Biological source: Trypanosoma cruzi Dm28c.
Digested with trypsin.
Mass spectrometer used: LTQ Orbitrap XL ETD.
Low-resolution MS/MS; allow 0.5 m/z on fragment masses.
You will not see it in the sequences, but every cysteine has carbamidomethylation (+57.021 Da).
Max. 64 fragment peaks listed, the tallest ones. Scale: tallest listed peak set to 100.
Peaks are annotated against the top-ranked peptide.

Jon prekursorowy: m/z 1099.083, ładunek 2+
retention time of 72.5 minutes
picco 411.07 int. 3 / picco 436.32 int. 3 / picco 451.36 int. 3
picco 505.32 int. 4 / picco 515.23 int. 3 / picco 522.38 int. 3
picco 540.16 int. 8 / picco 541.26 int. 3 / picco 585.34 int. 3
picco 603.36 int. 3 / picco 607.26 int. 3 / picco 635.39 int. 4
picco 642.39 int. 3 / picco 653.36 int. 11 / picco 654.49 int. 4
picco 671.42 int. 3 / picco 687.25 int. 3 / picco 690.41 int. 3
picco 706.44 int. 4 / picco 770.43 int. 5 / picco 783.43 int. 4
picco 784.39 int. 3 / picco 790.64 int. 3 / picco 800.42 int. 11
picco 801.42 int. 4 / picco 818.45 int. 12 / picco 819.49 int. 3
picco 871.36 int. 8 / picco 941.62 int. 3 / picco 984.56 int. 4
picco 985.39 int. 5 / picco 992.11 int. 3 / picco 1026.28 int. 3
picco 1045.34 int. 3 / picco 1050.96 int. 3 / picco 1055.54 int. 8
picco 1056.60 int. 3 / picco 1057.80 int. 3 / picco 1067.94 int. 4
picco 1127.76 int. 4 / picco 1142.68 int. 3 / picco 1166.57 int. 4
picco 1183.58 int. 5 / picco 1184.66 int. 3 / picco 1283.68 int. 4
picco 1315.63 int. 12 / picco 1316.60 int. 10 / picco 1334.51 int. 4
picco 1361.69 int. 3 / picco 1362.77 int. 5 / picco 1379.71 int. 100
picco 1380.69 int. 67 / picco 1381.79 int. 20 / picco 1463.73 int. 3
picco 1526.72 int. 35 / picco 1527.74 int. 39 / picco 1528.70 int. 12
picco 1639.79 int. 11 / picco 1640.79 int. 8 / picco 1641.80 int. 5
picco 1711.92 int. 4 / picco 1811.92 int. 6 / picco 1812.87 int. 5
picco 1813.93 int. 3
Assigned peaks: {"y5": 607.26, "b7-H2O": 653.36, "b7-H2O 13C": 654.49, "b7": 671.42, "y12^2+": 690.41, "y6": 770.43, "b8-H2O": 800.42, "b8": 818.45, "b8 13C": 819.49, "y7": 871.36, "y8": 984.56, "y9": 1055.54, "y9 13C": 1056.60, "b11": 1142.68, "y10-NH3": 1166.57, "y10": 1183.58, "y10 13C": 1184.66, "y12-H2O": 1361.69, "y12-NH3": 1362.77, "y12": 1379.71, "y12 13C": 1380.69, "y13": 1526.72, "y13 13C": 1527.74, "y14": 1639.79, "y14 13C": 1640.79, "y16": 1811.92, "y16 13C": 1812.87}
Interpretation: SQGITALFPVQALTYEAIM(ox)K
Est. probability: 99%
Molecular formula: C100H161N23O30S; Bond coverage: 10 of 19; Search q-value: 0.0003; Protein match: RNA helicase (TCDM_07268, V5BEY7); Residues: 67-86; Residues the ladder does not order: S1-I4, T5-A6, P9-V10, E16-K20